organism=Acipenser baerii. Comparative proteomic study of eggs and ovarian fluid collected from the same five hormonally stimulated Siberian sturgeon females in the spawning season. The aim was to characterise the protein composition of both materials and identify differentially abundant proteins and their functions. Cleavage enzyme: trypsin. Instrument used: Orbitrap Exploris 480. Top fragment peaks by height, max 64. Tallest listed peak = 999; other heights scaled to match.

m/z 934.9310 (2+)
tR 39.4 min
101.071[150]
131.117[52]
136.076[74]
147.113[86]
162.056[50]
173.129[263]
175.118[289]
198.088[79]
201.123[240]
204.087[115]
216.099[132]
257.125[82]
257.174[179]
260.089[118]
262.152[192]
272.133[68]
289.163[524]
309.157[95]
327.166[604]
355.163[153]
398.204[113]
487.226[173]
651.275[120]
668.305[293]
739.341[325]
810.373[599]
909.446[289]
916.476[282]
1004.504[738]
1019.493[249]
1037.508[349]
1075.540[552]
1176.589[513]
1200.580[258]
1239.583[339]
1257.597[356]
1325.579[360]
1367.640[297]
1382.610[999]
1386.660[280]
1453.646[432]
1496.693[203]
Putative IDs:
  SLAGSAGC(mmts)TAGEQSELVSR | 99%
Chemical formula: C73H125N23O30S2
Precursor mass error: +3.8 ppm
Share of listed intensity explained: 43%
Precursor neutral mass: 1867.847 Da
Order not shown by the fragments: S1-L2, A3-S5, G11-V17
Explained peaks: y13 (1382.610) | y9 (1004.504) | y10 (1075.540) | y11 (1176.589) | y14 (1453.646) | y12 (1325.579) | y1 (175.118) | a2 (173.129) | b2 (201.123) | y2 (262.152) | immonium Q (101.071) | internal QS (216.099) | b5-18 (398.204) | internal QS-18 (198.088)